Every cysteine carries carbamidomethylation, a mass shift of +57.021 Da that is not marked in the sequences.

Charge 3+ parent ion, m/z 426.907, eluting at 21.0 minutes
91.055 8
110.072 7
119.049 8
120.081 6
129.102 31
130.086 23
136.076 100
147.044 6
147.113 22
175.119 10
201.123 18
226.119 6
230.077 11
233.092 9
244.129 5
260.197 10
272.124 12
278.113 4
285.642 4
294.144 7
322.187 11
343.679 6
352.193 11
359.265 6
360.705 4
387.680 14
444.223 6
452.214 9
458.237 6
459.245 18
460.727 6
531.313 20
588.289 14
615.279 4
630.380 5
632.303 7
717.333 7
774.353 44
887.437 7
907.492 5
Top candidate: KDKYNVGDVLK
Confidence in the match: 0.99
PTMs: none
Calculated monoisotopic mass: 1277.6980 Da
Share of listed intensity explained: 52%
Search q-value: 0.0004
Precursor neutral mass: 1277.699 Da
What each peak is:
91.055 8 ?
110.072 7 ?
119.049 8 ?
120.081 6 ?
129.102 31 y1-H2O+
130.086 23 y1-NH3+
136.076 100 imm Y
147.044 6 ?
147.113 22 y1+
175.119 10 ?
201.123 18 ?
226.119 6 b2-H2O+
230.077 11 ?
233.092 9 ?
244.129 5 b2+
260.197 10 y2+
272.124 12 int(VGD)
278.113 4 ?
285.642 4 ?
294.144 7 ?
322.187 11 ?
343.679 6 ?
352.193 11 ?
359.265 6 y3+
360.705 4 ?
387.680 14 ?
444.223 6 ?
452.214 9 b8-NH3++
458.237 6 ?
459.245 18 ?
460.727 6 b8++
531.313 20 y5+
588.289 14 ?
615.279 4 ?
630.380 5 y6+
632.303 7 b5-NH3+
717.333 7 ?
774.353 44 ?
887.437 7 ?
907.492 5 y8+
Looks chimeric with: YNDLGEEHFR (3+, m/z 427.19): y1+ 175.12, b2+ 278.11, y2+ 322.19, y3+ 459.25, y4+ 588.29, y5+ 717.33, y6+ 774.35, y7+ 887.44

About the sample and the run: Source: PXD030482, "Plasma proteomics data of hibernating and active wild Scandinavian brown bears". Biological source: Ursus arctos arctos. The sample: material: blood plasma (EDTA); extract: 50K MWCO filter permeate. Protease for the digest: trypsin. Fragment spectra were generated by HCD and measured on Q Exactive HF.